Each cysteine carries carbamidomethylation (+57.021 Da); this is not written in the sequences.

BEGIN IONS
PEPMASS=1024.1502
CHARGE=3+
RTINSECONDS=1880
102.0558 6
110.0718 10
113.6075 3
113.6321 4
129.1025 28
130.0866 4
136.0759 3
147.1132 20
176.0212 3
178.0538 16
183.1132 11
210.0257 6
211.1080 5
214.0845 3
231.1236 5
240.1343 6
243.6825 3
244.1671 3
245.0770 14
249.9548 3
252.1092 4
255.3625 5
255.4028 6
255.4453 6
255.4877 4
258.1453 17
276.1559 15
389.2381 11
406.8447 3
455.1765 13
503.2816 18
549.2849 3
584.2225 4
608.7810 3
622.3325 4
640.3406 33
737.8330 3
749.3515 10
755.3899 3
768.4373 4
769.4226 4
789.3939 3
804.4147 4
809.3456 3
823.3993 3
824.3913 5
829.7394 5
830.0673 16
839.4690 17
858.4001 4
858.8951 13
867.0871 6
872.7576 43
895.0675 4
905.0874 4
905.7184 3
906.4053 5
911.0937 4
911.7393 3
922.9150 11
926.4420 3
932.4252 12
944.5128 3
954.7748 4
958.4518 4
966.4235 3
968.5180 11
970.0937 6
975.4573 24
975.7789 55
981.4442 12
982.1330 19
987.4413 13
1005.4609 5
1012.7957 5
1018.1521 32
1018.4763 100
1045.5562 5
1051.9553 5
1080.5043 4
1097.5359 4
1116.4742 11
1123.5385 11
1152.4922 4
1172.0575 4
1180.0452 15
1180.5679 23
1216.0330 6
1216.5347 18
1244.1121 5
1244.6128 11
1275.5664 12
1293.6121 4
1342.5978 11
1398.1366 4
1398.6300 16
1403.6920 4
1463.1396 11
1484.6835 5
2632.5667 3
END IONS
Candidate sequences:
#1 [Gln->pyro-Glu]-QVEDEKNSFREQLEEEEEAKHNLEK (confidence 0.99)
Modifications: cyclisation to pyroglutamate on the N-terminus
Error: +4.1 ppm
Cleavages seen: 18 of 24
Protein: Myosin-9 (MYH9, P35579)
Location: 1333-1357
Neutral mass: 3069.429 Da
Residues the ladder does not order: Q1-V2, N7-R10, E11-L13
Peaks accounted for: 102.0558 (immonium E), 110.0718 (immonium H), 129.1025 (y1-H2O), 130.0866 (y1-NH3), 147.1132 (y1), 183.1132 (a2), 211.1080 (b2), 245.0770 (int ED), 252.1092 (int HN), 258.1453 (y2-H2O), 276.1559 (y2), 389.2381 (y3), 455.1765 (b4), 503.2816 (y4), 549.2849 (y9^2), 584.2225 (b5), 608.7810 (b10^2), 622.3325 (y5-H2O), 640.3406 (y5), 768.4373 (y6), 809.3456 (b7-NH3), 839.4690 (y7), 858.4001 (b14^2), 911.0937 (y22^3), 922.9150 (b15^2), 968.5180 (y8), 987.4413 (b16^2), 1018.1521 (prec-H2O^3), 1018.4763 (prec-NH3^3), 1051.9553 (b17^2), 1116.4742 (b18^2), 1180.0452 (y19^2), 1216.0330 (b20^2), 1244.1121 (y20^2), 1244.6128 (y20^2 13C), 1275.5664 (b21-H2O^2), 1398.1366 (b23^2), 1484.6835 (y12)

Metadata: Biological source: Homo sapiens. Recorded for this sample: strain: HUVEC; material: endothelial cell lysate immunoprecipitate; treatment: VEGF; time: 60 min; method: nanoLC-MS/MS Q Exactive, label-free DDA. Proteins were cut into peptides with trypsin. The experiment used HCD for fragmentation.